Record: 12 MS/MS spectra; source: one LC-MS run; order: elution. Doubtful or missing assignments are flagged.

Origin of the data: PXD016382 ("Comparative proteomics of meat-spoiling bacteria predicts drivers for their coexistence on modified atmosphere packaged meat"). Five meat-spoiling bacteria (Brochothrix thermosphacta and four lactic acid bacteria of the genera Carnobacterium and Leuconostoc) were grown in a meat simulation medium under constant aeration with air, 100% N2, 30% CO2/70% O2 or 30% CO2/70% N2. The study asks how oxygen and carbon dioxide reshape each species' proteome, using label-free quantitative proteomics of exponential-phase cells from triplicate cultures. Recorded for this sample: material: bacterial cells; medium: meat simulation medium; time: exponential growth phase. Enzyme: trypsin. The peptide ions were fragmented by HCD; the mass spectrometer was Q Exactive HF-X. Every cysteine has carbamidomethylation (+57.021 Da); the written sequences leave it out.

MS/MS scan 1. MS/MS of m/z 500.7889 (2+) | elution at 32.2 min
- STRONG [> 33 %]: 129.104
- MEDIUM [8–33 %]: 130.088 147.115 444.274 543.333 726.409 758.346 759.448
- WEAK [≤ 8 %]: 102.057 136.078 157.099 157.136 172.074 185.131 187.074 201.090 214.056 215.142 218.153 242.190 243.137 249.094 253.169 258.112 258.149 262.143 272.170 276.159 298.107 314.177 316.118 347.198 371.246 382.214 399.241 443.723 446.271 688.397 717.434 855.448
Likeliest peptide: GNIHVYAVK (0.90)
Molecular formula: C46H73N13O12; Calculated monoisotopic mass: 999.5502 Da; Order not shown by the fragments: G1-N2, I3-V8
Peak annotations: y1-NH3 130.088; imm(Y) 136.078; y1 147.115; b2 172.074

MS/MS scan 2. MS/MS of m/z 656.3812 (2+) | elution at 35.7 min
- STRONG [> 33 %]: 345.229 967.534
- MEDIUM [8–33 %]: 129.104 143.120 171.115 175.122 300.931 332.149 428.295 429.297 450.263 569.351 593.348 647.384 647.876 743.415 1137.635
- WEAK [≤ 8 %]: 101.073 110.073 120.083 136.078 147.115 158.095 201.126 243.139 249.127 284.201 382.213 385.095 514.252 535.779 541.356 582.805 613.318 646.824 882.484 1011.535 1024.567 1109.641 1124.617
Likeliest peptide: AVLERPVSDGIR (0.99)
Molecular formula: C56H98N18O18; Calculated monoisotopic mass: 1310.7306 Da; Protein: Fructose-specific PTS transporter subunit EIIC (RAK27_05935, A0AAW9K4L0); Protein positions: 249-260; Order not shown by the fragments: A1-V2, P6-D9, G10-I11
Peak annotations: a2 143.120; y1-NH3 158.095; b2 171.115; y1 175.122; int. LE 243.139; b3 284.201; y3 345.229; y8++ 450.263; a5 541.356; b5 569.351; y7 743.415; y8-NH3 882.484; b9 967.534; y9-NH3 1011.535; a11 1109.641; y10-NH3 1124.617; b11 1137.635

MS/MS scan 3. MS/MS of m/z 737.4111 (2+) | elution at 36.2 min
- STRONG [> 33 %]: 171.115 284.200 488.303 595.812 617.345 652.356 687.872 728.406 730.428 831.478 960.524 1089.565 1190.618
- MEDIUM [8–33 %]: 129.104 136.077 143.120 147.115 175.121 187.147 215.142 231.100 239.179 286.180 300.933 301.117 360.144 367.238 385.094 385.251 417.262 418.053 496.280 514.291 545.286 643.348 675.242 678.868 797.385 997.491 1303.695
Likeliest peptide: VALTEETIEANKR (0.99)
Molecular formula: C62H108N18O23; Calculated monoisotopic mass: 1472.7835 Da; Protein: Glucosamine-6-phosphate deaminase (nagB, A0AAW9K6A6); Protein positions: 146-158; Order not shown by the fragments: N11-K12
Peak annotations: a2 143.120; b2 171.115; y1 175.121; int. LT-CO 187.147; int. LT 215.142; int. TE 231.100; b3 284.200; int. ALT 286.180; int. TEE 360.144; b4-H2O 367.238; b4 385.251; y3 417.262; y4 488.303; b5-H2O 496.280; b5 514.291; y9++ 545.286; y10++ 595.812; y5 617.345; y11-H2O++ 643.348; y11++ 652.356; y12-H2O++ 678.868; y12++ 687.872; p-H2O++ 728.406; y6 730.428; y7 831.478; y8 960.524; y9 1089.565; y10 1190.618; y11 1303.695

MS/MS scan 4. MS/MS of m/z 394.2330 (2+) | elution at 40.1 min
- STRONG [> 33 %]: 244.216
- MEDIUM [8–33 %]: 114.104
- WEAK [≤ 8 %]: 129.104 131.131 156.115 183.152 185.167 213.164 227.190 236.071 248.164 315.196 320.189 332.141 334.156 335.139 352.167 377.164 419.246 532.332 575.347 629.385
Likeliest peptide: GTPIFPR (0.90)
Molecular formula: C37H58N10O9; Calculated monoisotopic mass: 786.4388 Da; Order not shown by the fragments: G1-T2, F5-R7
Peak annotations: y5++ 315.196; y3 419.246; y4 532.332; y5 629.385

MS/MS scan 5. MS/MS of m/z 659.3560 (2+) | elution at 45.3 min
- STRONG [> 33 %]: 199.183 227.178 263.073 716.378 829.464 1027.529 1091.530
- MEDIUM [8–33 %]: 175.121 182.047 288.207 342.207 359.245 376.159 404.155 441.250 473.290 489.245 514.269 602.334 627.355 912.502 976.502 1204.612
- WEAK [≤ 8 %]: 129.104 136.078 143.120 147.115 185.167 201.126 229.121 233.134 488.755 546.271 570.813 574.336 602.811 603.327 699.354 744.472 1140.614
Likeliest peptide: ILDM[+15.9949]INENALR (0.99)
Molecular formula: C55H96N16O19S; Calculated monoisotopic mass: 1316.6758 Da; Protein: DEAD-box ATP-dependent RNA helicase CshB (cshB, A0AAW9K4T5); Protein positions: 135-145; Order not shown by the fragments: I5-N6
Peak annotations: y1 175.121; a2 199.183; int. LD-CO 201.126; b2 227.178; int. LD 229.121; int. DM[+15.9949] 263.073; y2 288.207; b3 342.207; y3 359.245; int. LDM[+15.9949] 376.159; y4 473.290; y8++ 488.755; b4 489.245; y9-CH4SO++ 514.269; y9++ 546.271; y10-CH4SO++ 570.813; y5 602.334; y10++ 602.811; p-CH4SO++ 627.355; y6-NH3 699.354; b6 716.378; y7 829.464; y8-CH4SO 912.502; y8 976.502; y9-CH4SO 1027.529; y9 1091.530; y10-CH4SO 1140.614; y10 1204.612

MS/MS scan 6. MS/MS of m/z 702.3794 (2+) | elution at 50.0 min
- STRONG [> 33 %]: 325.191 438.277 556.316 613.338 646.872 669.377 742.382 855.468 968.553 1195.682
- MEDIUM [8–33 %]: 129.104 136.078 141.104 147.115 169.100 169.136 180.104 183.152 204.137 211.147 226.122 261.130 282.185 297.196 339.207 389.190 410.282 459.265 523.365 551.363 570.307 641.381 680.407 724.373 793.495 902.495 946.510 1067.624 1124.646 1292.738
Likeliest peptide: LM[+15.9949]QLEIEEAALK (0.90)
Molecular formula: C61H106N14O21S; Calculated monoisotopic mass: 1402.7378 Da; Order not shown by the fragments: L1-M2, E5-L11
Peak annotations: y1 147.115; b2 261.130; b3 389.190; y8 902.495

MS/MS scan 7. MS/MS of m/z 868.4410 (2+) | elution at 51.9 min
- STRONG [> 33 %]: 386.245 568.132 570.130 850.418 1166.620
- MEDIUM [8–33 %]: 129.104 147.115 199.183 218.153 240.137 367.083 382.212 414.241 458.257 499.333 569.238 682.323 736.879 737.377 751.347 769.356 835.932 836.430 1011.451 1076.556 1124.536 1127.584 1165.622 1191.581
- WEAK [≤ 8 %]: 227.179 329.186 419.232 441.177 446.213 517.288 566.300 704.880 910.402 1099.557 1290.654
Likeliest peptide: AGLGM[+15.9949]VDGM[+15.9949]LEMIPAAK (0.50); AGLGM[+15.9949]VDGMLEM[+15.9949]IPAAK (0.40)
Protein: Uracil phosphoribosyltransferase (upp, A0AAW9K1K4); Protein positions: 80-96
Peak annotations under the best match: y1-H2O 129.104; y1 147.115; y2 218.153; int. PAA 240.137; b5-CH4SO 382.212; y4 386.245; b5 446.213; y5 499.333; y10 1076.556; y11-CH4SO 1127.584; y11 1191.581; y12 1290.654

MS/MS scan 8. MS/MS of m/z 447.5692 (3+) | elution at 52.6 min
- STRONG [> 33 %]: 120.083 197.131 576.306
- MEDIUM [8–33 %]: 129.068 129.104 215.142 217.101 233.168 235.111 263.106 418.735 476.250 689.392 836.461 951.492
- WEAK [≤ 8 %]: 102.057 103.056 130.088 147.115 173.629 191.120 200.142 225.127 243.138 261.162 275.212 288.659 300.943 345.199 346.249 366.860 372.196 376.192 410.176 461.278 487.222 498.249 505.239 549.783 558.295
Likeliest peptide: EIFDFIDDAKK (0.99)
Molecular formula: C62H93N13O20; Calculated monoisotopic mass: 1339.6660 Da; Protein: TIGR00282 family metallophosphoesterase (RAK27_06455, A0AAW9JUN1); Protein positions: 74-84; Order not shown by the fragments: E1-I2
Peak annotations: a1 102.057; imm(F) 120.083; y1-H2O 129.104; y1-NH3 130.088; y1 147.115; y3++ 173.629; int. AK 200.142; a2 215.142; b2-H2O 225.127; int. IF-CO 233.168; int. FD-CO 235.111; b2 243.138; int. IF 261.162; int. FD 263.106; y2 275.212; y5++ 288.659; y6++ 345.199; y3 346.249; y9+++ 366.860; b3-H2O 372.196; int. IFD 376.192; int. FDF 410.176; y7++ 418.735; y4 461.278; y8++ 476.250; b4-H2O 487.222; b4 505.239; y9++ 549.783; y5-H2O 558.295; y5 576.306; y6 689.392; y7 836.461; y8 951.492

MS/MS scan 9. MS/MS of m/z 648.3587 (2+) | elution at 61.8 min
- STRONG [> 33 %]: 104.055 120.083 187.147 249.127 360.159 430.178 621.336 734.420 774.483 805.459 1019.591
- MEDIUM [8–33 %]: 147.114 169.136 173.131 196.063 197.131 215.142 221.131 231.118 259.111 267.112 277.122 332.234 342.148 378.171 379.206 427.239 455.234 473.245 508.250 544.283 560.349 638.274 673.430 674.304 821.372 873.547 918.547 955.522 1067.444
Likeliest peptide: EFTLAILETMK (0.99)
Molecular formula: C59H98N12O18S; Calculated monoisotopic mass: 1294.6843 Da; Protein: Anaerobic ribonucleoside-triphosphate reductase (nrdD, A0AAW9K2U6); Protein positions: 538-548; Order not shown by the fragments: E1-F2, T9-M10
Peak annotations: imm(M) 104.055; imm(F) 120.083; y1 147.114; int. TL-CO 187.147; int. TL-H2O 197.131; int. TL 215.142; a2 249.127; b2-H2O 259.111; b2 277.122; b3-H2O 360.159; b3 378.171; y3 379.206; b4-H2O 473.245; y4 508.250; b5-H2O 544.283; y5 621.336; y6 734.420; y7 805.459; y8 918.547; y9 1019.591

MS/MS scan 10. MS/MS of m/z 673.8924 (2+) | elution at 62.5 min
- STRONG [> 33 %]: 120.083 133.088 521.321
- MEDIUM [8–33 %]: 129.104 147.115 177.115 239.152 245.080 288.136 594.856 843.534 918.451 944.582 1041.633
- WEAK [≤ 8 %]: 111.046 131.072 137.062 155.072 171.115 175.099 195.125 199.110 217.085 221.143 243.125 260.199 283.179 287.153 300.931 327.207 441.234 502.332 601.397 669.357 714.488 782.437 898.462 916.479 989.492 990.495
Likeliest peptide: GTFPTELVEILK (0.99)
Molecular formula: C63H103N13O19; Calculated monoisotopic mass: 1345.7493 Da; Protein: Glycoside hydrolase family 1 protein (RAK27_00820, A0AAW9JNN0); Protein positions: 259-270; Order not shown by the fragments: G1-T2, E9-I10
Peak annotations: imm(F) 120.083; y1-H2O 129.104; y1 147.115; int. PT-CO 171.115; int. PT 199.110; y2 260.199; b3-H2O 288.136; y4 502.332; y9++ 521.321; y10++ 594.856; y5 601.397; int. PTELVE 669.357; y6 714.488; y7 843.534; y8 944.582; y9 1041.633

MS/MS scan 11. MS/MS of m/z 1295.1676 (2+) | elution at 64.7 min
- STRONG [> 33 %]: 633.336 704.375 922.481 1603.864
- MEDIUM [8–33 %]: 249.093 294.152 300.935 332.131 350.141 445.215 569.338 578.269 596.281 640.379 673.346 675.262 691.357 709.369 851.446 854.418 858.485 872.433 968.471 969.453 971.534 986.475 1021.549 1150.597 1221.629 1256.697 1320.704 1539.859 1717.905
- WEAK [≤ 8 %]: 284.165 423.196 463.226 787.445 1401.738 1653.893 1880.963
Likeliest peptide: FVTM[+15.9949]TLYNPSVVAEVAFAPIEM[+15.9949]K (0.99)
Molecular formula: C119H185N25O35S2; Calculated monoisotopic mass: 2588.2906 Da; Protein: 2,3-bisphosphoglycerate-independent phosphoglycerate mutase (gpmI, A0AAW9K1F3); Protein positions: 290-312; Order not shown by the fragments: F1-T5, P9-V11, P19-I20, M22-K23
Peak annotations: int. TM[+15.9949] 249.093; int. PSV 284.165; y2 294.152; int. TM[+15.9949]T-H2O 332.131; int. TM[+15.9949]T 350.141; y3 423.196; int. TM[+15.9949]TL 463.226; y5-CH4SO 569.338; b5-H2O 578.269; b5 596.281; y5 633.336; y6-CH4SO 640.379; b6-H2O 691.357; y6 704.375; b6 709.369; y7-CH4SO 787.445; y7 851.446; b7-H2O 854.418; y8-CH4SO 858.485; b7 872.433; y8 922.481; b8-H2O 968.471; b8-NH3 969.453; b8 986.475; y9 1021.549; y10 1150.597; y11 1221.629; y12-CH4SO 1256.697; y12 1320.704; y15-CH4SO 1539.859; y15 1603.864; y16 1717.905; y17 1880.963

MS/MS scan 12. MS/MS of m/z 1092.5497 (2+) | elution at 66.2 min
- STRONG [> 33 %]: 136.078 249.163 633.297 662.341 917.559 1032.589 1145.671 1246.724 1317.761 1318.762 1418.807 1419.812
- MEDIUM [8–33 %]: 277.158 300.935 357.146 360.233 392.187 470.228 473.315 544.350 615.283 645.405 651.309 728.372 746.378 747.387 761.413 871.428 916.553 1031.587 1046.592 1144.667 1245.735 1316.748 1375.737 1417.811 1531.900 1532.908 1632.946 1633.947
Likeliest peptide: AFNEEFAETVTLAVPWMTK (0.60)
Peak annotations: y5 662.341; y6 761.413; y12 1375.737